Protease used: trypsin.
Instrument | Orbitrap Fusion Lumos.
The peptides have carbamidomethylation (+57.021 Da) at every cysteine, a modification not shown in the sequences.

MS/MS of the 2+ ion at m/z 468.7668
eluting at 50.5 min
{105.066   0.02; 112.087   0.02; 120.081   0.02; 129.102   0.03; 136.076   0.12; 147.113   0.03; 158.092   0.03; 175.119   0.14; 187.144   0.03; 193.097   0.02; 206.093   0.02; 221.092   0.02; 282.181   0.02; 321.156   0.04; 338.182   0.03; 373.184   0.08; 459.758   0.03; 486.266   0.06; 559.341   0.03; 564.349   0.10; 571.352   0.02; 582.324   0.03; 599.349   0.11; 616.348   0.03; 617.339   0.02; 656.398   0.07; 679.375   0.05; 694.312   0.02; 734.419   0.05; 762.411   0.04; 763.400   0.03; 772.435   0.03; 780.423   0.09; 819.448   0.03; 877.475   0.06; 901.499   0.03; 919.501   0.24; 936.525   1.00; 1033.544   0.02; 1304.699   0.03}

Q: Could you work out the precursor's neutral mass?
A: It is 935.519 Da, since (m/z − 1.00728) × 2 gives that value.

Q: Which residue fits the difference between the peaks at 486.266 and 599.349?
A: Between the peaks lies a gap of 113.083, matching leucine or isoleucine (L/I), for which the residue mass is 113.084.

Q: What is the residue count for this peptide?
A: 7 residues long.

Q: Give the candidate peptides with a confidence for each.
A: {"RTDLLYR": "99%"}

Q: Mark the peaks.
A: {"R-NH3 immonium": 112.087, "Y immonium": 136.076, "y1-NH3": 158.092, "y1": 175.119, "y2-NH3": 321.156, "y2": 338.182, "b3": 373.184, "prec-H2O(2+)": 459.758, "b4": 486.266, "y4": 564.349, "a5": 571.352, "b5-NH3": 582.324, "b5": 599.349, "y5": 679.375, "a6": 734.419, "b6": 762.411, "y6-NH3": 763.400, "y6": 780.423, "prec": 936.525}

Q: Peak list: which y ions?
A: y1, y2, y4, y5 and y6.

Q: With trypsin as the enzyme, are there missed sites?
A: 1 altogether: after R1.

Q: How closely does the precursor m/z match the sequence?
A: The calculated m/z is 468.7667, so the error is +0.2 ppm.